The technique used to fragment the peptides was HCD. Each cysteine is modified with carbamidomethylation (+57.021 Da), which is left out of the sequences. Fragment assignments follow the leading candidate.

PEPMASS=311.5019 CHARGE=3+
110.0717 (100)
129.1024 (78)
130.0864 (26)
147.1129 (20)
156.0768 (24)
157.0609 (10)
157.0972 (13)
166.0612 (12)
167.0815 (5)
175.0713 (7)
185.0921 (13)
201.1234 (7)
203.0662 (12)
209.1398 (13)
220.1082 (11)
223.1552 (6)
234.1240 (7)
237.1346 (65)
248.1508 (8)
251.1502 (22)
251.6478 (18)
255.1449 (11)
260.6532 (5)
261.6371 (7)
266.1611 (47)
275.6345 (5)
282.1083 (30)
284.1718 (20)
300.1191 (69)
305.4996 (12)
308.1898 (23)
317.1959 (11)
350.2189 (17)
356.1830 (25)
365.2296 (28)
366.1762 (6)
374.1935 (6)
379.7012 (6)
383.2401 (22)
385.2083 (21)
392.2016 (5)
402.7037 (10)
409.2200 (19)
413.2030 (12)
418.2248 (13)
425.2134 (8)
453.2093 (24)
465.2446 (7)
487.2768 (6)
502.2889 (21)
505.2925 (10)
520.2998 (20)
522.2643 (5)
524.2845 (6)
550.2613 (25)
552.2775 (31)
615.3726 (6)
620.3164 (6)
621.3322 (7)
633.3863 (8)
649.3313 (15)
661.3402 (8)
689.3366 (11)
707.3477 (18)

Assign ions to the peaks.
y1 at 147.11, y2 at 284.17, y3 at 383.24, y4 at 520.30, y4^2 at 260.65, y5 at 633.39, y5^2 at 317.20, y7^2 at 418.22, b2 at 185.09, b3 at 300.12, b4 at 413.20, b5 at 550.26, b5^2 at 275.63, b6 at 649.33, y1-H2O at 129.10, y1-NH3 at 130.09, y2-H2O at 266.16, y3-H2O at 365.23, y4-H2O at 502.29, y7-H2O^2 at 409.22, b2-H2O at 167.08, b3-H2O at 282.11, a2 at 157.10, a4 at 385.21, a5 at 522.26, a6 at 621.33, precursor-H2O^3 at 305.50, internal-SD-CO at 175.07, internal-SD at 203.07, internal-HV-CO at 209.14, internal-IH-CO at 223.16, internal-HV at 237.13, internal-IH at 251.15, internal-IHV at 350.22, internal-DIH at 366.18, internal-HVH at 374.19, internal-SDIH at 453.21, internal-DIHV at 465.24, internal-IHVH at 487.28, H immonium at 110.07

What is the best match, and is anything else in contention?
PSDIHVHK
Confidence: confident

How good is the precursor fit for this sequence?
Theoretical m/z = 311.5031, thus error = -4.0 ppm.